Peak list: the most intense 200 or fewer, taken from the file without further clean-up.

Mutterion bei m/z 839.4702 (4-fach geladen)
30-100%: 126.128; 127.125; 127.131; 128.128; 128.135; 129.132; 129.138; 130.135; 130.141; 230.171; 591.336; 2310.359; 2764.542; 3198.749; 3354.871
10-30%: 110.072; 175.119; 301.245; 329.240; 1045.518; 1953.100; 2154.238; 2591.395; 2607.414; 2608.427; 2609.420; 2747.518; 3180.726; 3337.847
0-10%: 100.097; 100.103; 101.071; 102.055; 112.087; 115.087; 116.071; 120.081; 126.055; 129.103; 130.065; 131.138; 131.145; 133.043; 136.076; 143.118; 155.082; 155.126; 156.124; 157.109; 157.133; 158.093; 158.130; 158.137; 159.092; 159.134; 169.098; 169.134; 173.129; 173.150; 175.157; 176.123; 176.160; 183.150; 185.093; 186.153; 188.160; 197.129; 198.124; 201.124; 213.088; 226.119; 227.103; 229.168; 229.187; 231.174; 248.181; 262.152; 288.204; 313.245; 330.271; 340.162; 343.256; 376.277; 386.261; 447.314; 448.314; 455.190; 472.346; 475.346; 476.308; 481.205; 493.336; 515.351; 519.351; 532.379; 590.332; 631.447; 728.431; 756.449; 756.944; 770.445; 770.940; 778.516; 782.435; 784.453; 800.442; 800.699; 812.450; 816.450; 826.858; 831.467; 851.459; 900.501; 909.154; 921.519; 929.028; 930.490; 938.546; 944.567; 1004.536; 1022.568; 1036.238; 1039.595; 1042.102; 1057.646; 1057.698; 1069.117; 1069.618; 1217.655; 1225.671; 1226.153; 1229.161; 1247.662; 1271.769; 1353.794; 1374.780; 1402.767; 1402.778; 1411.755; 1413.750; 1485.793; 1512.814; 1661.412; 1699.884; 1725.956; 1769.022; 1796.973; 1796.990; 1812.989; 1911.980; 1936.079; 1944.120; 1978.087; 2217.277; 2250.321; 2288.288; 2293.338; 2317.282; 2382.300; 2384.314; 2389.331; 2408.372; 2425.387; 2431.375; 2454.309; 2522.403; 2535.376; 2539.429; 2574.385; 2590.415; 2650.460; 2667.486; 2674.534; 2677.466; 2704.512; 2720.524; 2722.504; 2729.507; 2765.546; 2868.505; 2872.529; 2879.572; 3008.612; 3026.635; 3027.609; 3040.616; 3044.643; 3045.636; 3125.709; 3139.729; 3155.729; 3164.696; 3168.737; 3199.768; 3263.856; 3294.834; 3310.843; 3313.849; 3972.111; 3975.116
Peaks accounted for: 175.12 is y1 | 532.38 is y2 | 631.45 is y3 | 778.52 is y4 | 938.55 is y5 | 1039.60 is y6 | 1225.67 is y7 | 1411.76 is y8 | 1769.02 is y9 | 1953.10 is y11 | 2310.36 is y12 | 2425.39 is y13 | 2539.43 is y14 | 2667.49 is y15 | 2764.54 is y16 | 2879.57 is y17 | 3026.64 is y18 | 329.24 is b1 | 476.31 is b2 | 591.34 is b3 | 816.45 is b5 | 930.49 is b6 | 1045.52 is b7 | 1402.78 is b8 | 1944.12 is b11 | 157.11 is y1-H2O | 158.09 is y1-NH3 | 515.35 is y2-NH3 | 921.52 is y5-NH3 | 1022.57 is y6-NH3 | 1936.08 is y11-NH3 | 2293.34 is y12-NH3 | 2408.37 is y13-NH3 | 2522.40 is y14-NH3 | 2650.46 is y15-NH3 | 2747.52 is y16-NH3 | 3008.61 is y18-H2O | 301.25 is a1 | 448.31 is a2 | 1374.78 is a8 | 3354.87 is parent | 185.09 is internal PS | 198.12 is internal PQ-CO | 213.09 is internal DP | 226.12 is internal PQ | 340.16 is internal PQN | 455.19 is internal DPQN | 728.43 is internal PSK(tmt)W | 812.45 is internal PQNDK(tmt) | 101.07 is imm(Q) | 112.09 is imm(R-NH3) | 120.08 is imm(F) | 133.04 is imm(C(cam)) | 159.09 is imm(W) | 230.17 is cleaved tag | 126.13 is reporter ion | 127.13 is reporter ion | 127.13 is reporter ion | 128.13 is reporter ion | 128.14 is reporter ion | 129.13 is reporter ion | 129.14 is reporter ion | 130.14 is reporter ion | 130.14 is reporter ion | 131.14 is reporter ion | 131.15 is reporter ion | 176.12 is y1 isotope | 231.17 is cleaved tag isotope | 2765.55 is y16 isotope
Candidate: (tmt)-VFDPQNDK(tmt)PSK(tmt)WWTC(cam)FVK(tmt)R (prob. 99%)
PTMs: a TMT 6/10/11-plex tag on the N-terminus, a TMT 6/10/11-plex tag on K8, a TMT 6/10/11-plex tag on K11, carbamidomethylation on C15 and a TMT 6/10/11-plex tag on K18
Elemental formula: C145[13C]16H244N34[15N]4O37S
Monoisotopic mass: 3353.8518 Da
Precursor mass error: -0.0 ppm
Backbone bonds with an ion: 17 of 18
Species: Homo sapiens
Residues whose order the peaks leave open: P9-S10

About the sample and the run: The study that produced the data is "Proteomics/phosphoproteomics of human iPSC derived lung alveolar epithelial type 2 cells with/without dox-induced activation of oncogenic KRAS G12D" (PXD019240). The sample under study is from Homo sapiens. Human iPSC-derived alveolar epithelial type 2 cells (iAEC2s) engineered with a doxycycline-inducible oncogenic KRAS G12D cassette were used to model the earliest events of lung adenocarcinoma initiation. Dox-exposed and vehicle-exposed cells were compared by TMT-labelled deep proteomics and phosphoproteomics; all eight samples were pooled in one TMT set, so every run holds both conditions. Digestion protease: trypsin. Instrument used: Q Exactive HF-X. Fragment peaks have been charge-reduced to 1+ wherever their charge could be determined.